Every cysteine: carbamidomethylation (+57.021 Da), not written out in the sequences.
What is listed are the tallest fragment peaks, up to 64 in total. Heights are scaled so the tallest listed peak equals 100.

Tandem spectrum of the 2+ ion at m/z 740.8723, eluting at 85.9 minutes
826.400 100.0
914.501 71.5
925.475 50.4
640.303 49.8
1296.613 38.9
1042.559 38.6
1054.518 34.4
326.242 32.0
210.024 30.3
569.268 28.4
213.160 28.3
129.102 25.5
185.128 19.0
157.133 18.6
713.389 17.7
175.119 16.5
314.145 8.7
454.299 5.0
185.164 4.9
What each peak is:
175.12: y(1) +R
569.27: y(5)
640.30: y(6) +A
826.40: y(8) +SV
925.48: y(9) +V
1054.52: y(10) +E
1296.61: y(14)
185.13: b(2) +IA
157.13: a(2)
Potential peptides:
1) IAGGGAEVSVAGSSYR: 0.90
Chemical formula: C62H101N19O23; Monoisotopic mass: 1479.7318 Da; Bonds covered: 7 of 15; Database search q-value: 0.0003; Protein: Inner membrane ABC transporter permease protein YejB (PP_4148, Q88FE9); Position in protein: 52-67; Protein's organism: Pseudomonas putida; Residues whose order the peaks leave open: I1-A2, G3-A6, S9-V10, G12-Y15

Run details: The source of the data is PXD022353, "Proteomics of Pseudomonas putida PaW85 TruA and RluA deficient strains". Source organism: Pseudomonas putida KT2440. The sample: strain: PaW85 (KT2440 isogenic); material: whole cells; genotype: truA deletion; medium: M9 glucose + casamino acids; time: mid-log phase. Proteins were subjected to digestion with trypsin. MS instrument: LTQ Orbitrap XL.